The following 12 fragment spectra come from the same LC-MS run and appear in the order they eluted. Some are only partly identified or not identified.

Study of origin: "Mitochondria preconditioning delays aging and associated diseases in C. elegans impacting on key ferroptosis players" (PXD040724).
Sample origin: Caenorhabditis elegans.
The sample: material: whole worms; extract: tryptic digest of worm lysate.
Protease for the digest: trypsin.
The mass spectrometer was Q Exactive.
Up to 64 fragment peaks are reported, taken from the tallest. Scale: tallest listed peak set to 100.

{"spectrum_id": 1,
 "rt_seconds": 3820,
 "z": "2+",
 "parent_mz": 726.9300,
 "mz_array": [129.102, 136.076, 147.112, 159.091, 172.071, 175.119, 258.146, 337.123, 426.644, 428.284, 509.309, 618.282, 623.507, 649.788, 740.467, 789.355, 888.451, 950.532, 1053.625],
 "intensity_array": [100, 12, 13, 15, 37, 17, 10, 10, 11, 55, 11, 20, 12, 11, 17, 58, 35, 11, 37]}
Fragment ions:
* 129.102 = y_1-H2O
* 147.112 = y_1
* 172.071 = b_2
* 428.284 = y_4
* 740.467 = y_7
* 1053.625 = y_10
Leading candidate: GNVKEAIALQPALK as its M+1 isotope - 90%
Calculated monoisotopic mass: 1450.8508 Da
Precursor neutral mass: 1451.845 Da (M+1 peak)

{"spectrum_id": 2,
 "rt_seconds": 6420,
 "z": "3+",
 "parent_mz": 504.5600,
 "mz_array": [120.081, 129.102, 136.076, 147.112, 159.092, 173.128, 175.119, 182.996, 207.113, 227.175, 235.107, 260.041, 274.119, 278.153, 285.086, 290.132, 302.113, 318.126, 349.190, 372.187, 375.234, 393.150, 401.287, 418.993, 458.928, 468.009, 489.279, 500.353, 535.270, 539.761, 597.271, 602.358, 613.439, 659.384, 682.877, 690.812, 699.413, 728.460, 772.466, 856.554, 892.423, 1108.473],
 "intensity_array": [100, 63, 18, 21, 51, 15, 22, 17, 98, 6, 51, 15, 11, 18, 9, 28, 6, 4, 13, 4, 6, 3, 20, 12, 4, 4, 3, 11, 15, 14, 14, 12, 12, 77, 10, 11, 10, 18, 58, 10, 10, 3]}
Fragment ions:
* 129.102 = y_1-H2O
* 147.112 = y_1
* 159.092 = W immonium
* 278.153 = y_2
* 290.132 = a_2
* 318.126 = b_2
* 349.190 = y_3
* 535.270 = y_4
* 539.761 = y_8²⁺
* 597.271 = y_9²⁺
* 892.423 = y_7
Leading candidate: MWDWDNKWAMK as its M+1 isotope - 99%
Calculated monoisotopic mass: 1509.6533 Da
Precursor neutral mass: 1510.658 Da (M+1 peak)

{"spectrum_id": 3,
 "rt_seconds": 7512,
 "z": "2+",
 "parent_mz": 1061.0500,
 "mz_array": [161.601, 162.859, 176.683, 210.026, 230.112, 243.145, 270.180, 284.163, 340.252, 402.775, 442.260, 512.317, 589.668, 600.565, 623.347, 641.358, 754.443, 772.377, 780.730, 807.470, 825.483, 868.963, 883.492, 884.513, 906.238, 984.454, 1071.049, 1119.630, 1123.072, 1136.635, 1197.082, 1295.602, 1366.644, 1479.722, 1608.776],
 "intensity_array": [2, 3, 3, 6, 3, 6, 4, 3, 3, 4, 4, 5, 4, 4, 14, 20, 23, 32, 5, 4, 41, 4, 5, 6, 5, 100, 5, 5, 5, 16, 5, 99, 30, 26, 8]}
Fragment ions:
* 243.145 = internal-NK
* 270.180 = b_3
* 512.317 = b_5
* 623.347 = b_6-H2O
* 641.358 = b_6
* 754.443 = b_7
* 772.377 = y_5
* 807.470 = b_8-H2O
* 825.483 = b_8
* 984.454 = y_7
* 1136.635 = b_11
* 1295.602 = y_10
* 1366.644 = y_11
* 1479.722 = y_12
* 1608.776 = y_13
Leading candidate: LGVNKELAPVDPDWFYTR as its M+1 isotope - 90%
Calculated monoisotopic mass: 2119.0738 Da
Precursor neutral mass: 2120.085 Da (M+1 peak)

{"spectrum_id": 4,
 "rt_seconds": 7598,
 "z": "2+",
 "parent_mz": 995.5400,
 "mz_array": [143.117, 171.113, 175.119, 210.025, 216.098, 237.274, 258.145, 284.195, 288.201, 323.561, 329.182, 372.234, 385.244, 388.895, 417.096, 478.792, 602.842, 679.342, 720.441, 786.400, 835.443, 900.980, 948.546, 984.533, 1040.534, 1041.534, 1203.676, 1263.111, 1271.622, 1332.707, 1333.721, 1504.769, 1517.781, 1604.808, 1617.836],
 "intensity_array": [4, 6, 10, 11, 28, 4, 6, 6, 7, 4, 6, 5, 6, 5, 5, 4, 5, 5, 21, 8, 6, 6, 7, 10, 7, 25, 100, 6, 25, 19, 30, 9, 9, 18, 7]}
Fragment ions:
* 143.117 = a_2
* 171.113 = b_2
* 175.119 = y_1
* 284.195 = b_3
* 288.201 = y_2
* 385.244 = b_4
* 720.441 = y_6
* 786.400 = b_8
* 900.980 = y_17-H2O²⁺
* 948.546 = y_8
* 1041.534 = b_11
* 1203.676 = y_11
* 1332.707 = y_12
* 1333.721 = y_12 M+1
* 1517.781 = y_14
* 1604.808 = y_15
Leading candidate: AVLTSGQEPSALDGVYIIR as its M+1 isotope - 99%
Calculated monoisotopic mass: 1988.0579 Da
Precursor neutral mass: 1989.065 Da (M+1 peak)

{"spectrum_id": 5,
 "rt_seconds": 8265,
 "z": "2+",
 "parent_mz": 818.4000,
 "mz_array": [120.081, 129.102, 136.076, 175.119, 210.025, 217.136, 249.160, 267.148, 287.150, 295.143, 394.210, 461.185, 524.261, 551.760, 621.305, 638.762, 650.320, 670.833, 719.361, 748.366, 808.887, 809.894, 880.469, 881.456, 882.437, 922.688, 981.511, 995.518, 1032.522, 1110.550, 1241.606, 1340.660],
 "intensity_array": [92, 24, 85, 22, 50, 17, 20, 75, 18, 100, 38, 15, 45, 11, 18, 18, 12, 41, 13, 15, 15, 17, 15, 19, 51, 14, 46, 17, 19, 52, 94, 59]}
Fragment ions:
* 120.081 = F immonium
* 136.076 = Y immonium
* 175.119 = y_1
* 267.148 = a_2
* 295.143 = b_2
* 394.210 = b_3
* 524.261 = y_3
* 621.305 = y_9²⁺
* 670.833 = y_10²⁺
* 808.887 = prec-H2O²⁺
* 880.469 = y_6
* 981.511 = y_7
* 1110.550 = y_8
* 1241.606 = y_9
* 1340.660 = y_10
Leading candidate: FFVMETLKDWYR as its M+1 isotope - 99%
Calculated monoisotopic mass: 1633.7963 Da
Precursor neutral mass: 1634.785 Da (M+1 peak)

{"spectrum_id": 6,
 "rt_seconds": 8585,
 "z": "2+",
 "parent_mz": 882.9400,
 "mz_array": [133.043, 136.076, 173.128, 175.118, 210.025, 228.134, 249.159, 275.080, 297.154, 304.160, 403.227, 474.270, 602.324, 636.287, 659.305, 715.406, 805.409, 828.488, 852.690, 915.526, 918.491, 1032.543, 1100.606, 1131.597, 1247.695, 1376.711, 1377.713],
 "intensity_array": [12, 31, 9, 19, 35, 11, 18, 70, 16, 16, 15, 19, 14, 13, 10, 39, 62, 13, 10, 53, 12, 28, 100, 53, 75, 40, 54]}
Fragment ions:
* 133.043 = C(cam) immonium
* 175.118 = y_1
* 275.080 = b_3
* 304.160 = y_2
* 403.227 = y_3
* 474.270 = y_4
* 602.324 = y_5
* 715.406 = y_6
* 828.488 = y_7
* 915.526 = y_8
* 1100.606 = y_10
* 1376.711 = y_12
* 1377.713 = y_12 M+1
Leading candidate: GGC[Carbamidomethyl]IEFGQSLLQAVER as its M+1 isotope - 99%
Calculated monoisotopic mass: 1762.8672 Da
Precursor neutral mass: 1763.865 Da (M+1 peak)

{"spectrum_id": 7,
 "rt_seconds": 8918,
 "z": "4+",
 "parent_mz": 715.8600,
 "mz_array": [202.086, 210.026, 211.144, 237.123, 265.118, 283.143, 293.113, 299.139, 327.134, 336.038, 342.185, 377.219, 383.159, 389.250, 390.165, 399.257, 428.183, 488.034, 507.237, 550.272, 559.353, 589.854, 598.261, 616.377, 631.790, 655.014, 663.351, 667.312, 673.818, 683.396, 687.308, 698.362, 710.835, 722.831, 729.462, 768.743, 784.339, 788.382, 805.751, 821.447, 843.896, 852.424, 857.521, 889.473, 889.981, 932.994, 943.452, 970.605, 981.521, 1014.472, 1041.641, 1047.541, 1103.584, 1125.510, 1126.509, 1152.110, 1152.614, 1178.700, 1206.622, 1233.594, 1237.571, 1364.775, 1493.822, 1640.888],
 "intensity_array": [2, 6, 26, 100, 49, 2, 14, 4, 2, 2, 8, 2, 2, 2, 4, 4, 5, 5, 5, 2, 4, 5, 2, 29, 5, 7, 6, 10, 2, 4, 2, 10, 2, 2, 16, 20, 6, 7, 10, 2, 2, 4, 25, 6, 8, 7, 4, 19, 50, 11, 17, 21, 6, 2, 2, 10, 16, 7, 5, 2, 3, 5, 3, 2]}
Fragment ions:
* 211.144 = internal-PI
* 237.123 = a_2
* 265.118 = b_2
* 293.113 = internal-YE
* 299.139 = internal-YY-CO
* 327.134 = internal-YY
* 342.185 = internal-PIM
* 389.250 = y_3
* 390.165 = internal-YEP
* 428.183 = b_3
* 559.353 = y_5
* 589.854 = y_11²⁺
* 598.261 = internal-PSHFE
* 616.377 = y_6
* 698.362 = y_18³⁺
* 729.462 = y_7
* 784.339 = internal-PSHFEW
* 857.521 = y_8
* 889.473 = y_15²⁺
* 889.981 = y_15²⁺ M+1
* 932.994 = y_16²⁺
* 970.605 = y_9
* 981.521 = y_17²⁺
* 1041.641 = y_10
* 1103.584 = y_19²⁺
* 1152.110 = y_20²⁺
* 1152.614 = y_20²⁺ M+1
* 1178.700 = y_11
* 1364.775 = y_12
* 1493.822 = y_13
* 1640.888 = y_14
Leading candidate: TYYEPIMPSHFEWHAIQLGGLTLR as its M+1 isotope - 99%
Calculated monoisotopic mass: 2858.4214 Da
Precursor neutral mass: 2859.411 Da (M+1 peak)

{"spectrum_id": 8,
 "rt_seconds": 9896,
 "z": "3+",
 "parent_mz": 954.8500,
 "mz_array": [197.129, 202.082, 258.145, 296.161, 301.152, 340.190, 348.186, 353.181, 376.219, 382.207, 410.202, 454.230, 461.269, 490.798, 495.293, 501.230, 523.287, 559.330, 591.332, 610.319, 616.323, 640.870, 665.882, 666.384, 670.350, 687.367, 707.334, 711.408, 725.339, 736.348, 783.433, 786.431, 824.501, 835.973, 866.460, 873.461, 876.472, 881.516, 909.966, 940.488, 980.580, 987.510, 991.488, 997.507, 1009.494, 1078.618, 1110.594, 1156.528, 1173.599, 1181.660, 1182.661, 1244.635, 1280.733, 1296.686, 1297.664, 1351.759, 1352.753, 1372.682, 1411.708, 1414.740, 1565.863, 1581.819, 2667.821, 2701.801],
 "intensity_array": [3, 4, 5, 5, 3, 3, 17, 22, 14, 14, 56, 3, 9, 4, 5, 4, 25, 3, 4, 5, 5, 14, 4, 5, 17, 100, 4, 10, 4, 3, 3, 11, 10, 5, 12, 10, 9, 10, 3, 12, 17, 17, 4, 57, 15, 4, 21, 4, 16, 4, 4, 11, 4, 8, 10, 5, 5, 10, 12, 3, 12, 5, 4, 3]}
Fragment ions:
* 202.082 = internal-SN
* 258.145 = y_2-NH3
* 301.152 = internal-VSN
* 376.219 = y_3
* 490.798 = b_9²⁺
* 523.287 = y_4
* 591.332 = b_11²⁺
* 640.870 = b_12²⁺
* 670.350 = y_5
* 711.408 = b_6
* 783.433 = b_15²⁺
* 824.501 = b_7
* 876.472 = b_16²⁺
* 881.516 = b_8
* 940.488 = y_8
* 980.580 = b_9
* 997.507 = y_9
* 1110.594 = y_10
* 1173.599 = y_22-H2O²⁺
* 1181.660 = b_11
* 1182.661 = b_11 M+1
* 1280.733 = b_12
* 1296.686 = y_11
* 1351.759 = b_13
* 1352.753 = b_13 M+1
* 1411.708 = y_12
* 1565.863 = b_15
* 1581.819 = y_14
Leading candidate: VLRENVIGVSNVAVDWIGGNVFFTQK as its M+1 isotope - 99%
Calculated monoisotopic mass: 2860.5236 Da
Precursor neutral mass: 2861.528 Da (M+1 peak)

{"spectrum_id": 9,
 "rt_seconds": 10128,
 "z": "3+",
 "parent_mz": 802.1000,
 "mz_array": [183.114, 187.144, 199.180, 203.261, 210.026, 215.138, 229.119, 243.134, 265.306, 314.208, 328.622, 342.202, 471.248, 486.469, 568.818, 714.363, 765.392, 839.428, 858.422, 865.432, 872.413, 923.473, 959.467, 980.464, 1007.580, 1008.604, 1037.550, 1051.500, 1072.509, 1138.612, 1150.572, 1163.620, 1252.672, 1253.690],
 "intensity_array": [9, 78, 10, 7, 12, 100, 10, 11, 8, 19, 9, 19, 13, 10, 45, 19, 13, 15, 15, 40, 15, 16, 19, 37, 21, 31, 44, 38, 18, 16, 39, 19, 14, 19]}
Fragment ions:
* 187.144 = a_2
* 215.138 = b_2
* 314.208 = b_3
* 858.422 = y_15-NH3²⁺
* 923.473 = y_16²⁺
* 980.464 = y_17-NH3²⁺
* 1007.580 = y_9
* 1138.612 = y_10
* 1252.672 = y_11
Leading candidate: TLVLMLETSYNMGSSIFQLKK as its M+1 isotope - 90%
Calculated monoisotopic mass: 2402.2589 Da
Precursor neutral mass: 2403.278 Da (M+1 peak)

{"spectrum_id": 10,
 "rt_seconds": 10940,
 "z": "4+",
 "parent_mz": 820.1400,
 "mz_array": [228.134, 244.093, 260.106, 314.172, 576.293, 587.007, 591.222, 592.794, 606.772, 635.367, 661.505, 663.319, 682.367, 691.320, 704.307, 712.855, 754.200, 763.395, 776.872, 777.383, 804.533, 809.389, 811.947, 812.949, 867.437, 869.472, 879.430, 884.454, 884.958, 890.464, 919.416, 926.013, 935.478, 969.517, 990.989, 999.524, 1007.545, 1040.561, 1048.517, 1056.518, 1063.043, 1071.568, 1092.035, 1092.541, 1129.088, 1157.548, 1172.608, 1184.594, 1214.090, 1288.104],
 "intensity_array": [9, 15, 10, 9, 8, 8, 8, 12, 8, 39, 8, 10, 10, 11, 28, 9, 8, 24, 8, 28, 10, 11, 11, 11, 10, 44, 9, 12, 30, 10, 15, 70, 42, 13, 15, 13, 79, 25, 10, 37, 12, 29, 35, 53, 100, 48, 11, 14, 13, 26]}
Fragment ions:
* 314.172 = internal-AEL
* 576.293 = y_4
* 591.222 = b_6
* 592.794 = y_9²⁺
* 691.320 = y_5
* 704.307 = b_7
* 763.395 = y_12²⁺
* 884.454 = y_14²⁺
* 884.958 = y_14²⁺ M+1
* 919.416 = y_7
* 1056.518 = y_17²⁺
* 1092.035 = y_18²⁺
* 1092.541 = y_18²⁺ M+1
* 1157.548 = y_19²⁺
* 1184.594 = y_9
Leading candidate: TDSSAELMQMADQTEIDLLHKIDDLC[Carbamidomethyl]QR as its M+1 isotope - 90%
Calculated monoisotopic mass: 3275.5108 Da
Precursor neutral mass: 3276.531 Da (M+1 peak)

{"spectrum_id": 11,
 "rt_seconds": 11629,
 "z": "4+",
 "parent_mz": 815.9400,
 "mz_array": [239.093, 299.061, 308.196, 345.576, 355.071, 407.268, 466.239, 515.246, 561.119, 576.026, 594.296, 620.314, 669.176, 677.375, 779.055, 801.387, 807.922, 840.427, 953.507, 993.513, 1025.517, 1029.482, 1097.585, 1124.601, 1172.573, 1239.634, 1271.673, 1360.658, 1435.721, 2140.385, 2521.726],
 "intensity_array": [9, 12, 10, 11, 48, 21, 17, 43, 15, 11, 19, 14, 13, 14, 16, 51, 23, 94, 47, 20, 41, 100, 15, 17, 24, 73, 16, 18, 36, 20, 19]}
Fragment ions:
* 308.196 = internal-PIP
* 407.268 = internal-VPIP
* 515.246 = y_9²⁺
* 620.314 = b_5
* 801.387 = y_7
* 807.922 = b_15²⁺
* 1029.482 = y_9
* 1239.634 = y_11
* 1435.721 = y_13
Leading candidate: KFTNEVDVGQIGINVPIPVPLPMFSFTGSR as its M+1 isotope - 50%; KFTN[Deamidated]EVDVGQIGINVPIPVPLPMFSFTGSR - 5%; another sequence or form - 45%
Deamidation and a 13C precursor both add about 1 Da.
Precursor neutral mass: 3259.731 Da (M+1 peak)

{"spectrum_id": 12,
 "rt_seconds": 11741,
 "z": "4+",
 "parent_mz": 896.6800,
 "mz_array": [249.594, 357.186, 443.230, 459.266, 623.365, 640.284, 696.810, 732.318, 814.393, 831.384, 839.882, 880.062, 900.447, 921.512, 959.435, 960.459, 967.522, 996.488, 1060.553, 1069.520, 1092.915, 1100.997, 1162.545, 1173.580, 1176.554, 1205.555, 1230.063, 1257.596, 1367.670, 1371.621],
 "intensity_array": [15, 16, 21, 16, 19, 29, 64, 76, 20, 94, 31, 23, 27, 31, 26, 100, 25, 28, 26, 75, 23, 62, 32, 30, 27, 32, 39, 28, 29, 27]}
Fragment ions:
* 640.284 = y_5
* 732.318 = b_6
* 831.384 = b_7
* 900.447 = y_7
* 959.435 = b_8
* 960.459 = y_16²⁺
* 1069.520 = y_18²⁺
* 1162.545 = y_20²⁺
* 1173.580 = b_10
* 1367.670 = y_12
Leading candidate: LPNEDYVQLTSDAFAQ[Deamidated]YLFGHSSVFINSEYK - 80%; another sequence or form - 20%
Precursor neutral mass: 3582.691 Da